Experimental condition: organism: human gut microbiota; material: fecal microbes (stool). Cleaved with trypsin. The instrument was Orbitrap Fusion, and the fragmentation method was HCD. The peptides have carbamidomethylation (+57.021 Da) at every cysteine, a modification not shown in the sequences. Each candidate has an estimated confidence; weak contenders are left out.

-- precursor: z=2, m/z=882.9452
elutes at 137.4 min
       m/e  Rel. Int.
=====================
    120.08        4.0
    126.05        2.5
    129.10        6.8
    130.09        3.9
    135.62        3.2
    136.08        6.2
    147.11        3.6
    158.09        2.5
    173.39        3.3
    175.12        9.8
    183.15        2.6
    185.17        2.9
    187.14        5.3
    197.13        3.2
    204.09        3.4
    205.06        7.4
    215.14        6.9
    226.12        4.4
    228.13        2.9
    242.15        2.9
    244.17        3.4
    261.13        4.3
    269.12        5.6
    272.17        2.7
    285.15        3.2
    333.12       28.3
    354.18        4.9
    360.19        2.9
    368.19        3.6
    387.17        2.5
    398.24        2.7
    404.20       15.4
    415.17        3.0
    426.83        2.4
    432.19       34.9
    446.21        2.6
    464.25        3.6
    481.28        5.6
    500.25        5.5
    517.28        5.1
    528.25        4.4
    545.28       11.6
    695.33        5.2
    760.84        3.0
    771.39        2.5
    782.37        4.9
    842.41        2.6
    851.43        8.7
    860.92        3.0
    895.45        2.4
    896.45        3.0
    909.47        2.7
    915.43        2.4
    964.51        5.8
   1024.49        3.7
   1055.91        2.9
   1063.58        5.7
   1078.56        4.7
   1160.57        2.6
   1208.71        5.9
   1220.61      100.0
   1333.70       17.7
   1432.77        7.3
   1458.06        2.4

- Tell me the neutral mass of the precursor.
  (m/z − 1.00728) × 2 = 1763.876 Da.

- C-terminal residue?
  R (arginine).

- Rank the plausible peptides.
  M[+15.9949]GQVIPVEITVYEDR
Match confidence: 99%

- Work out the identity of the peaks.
  136.08  immonium Y
158.09  y1-NH3
175.12  y1
187.14  IT-CO internal
197.13  PV internal
205.06  b2
215.14  IT internal
228.13  QV internal
269.12  b3-CH4SO
285.15  GQV internal
333.12  b3
368.19  b4-CH4SO
398.24  GQVI internal
404.20  a4
415.17  b4-NH3
432.19  b4
481.28  b5-CH4SO
517.28  a5
528.25  b5-NH3
545.28  b5
782.37  y6
895.45  y7
1024.49  y8
1220.61  y10
1333.70  y11
1432.77  y12

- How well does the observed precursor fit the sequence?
  -0.3 ppm, based on a calculated m/z of 882.9455.

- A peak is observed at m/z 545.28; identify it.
  For m/z 545.28, the assignment is b5: the first 5 residues (MGQVI), charge 1+.

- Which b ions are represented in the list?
  b2, b3, b4 and b5.

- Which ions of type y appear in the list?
  y1, y6, y7, y8, y10, y11 and y12.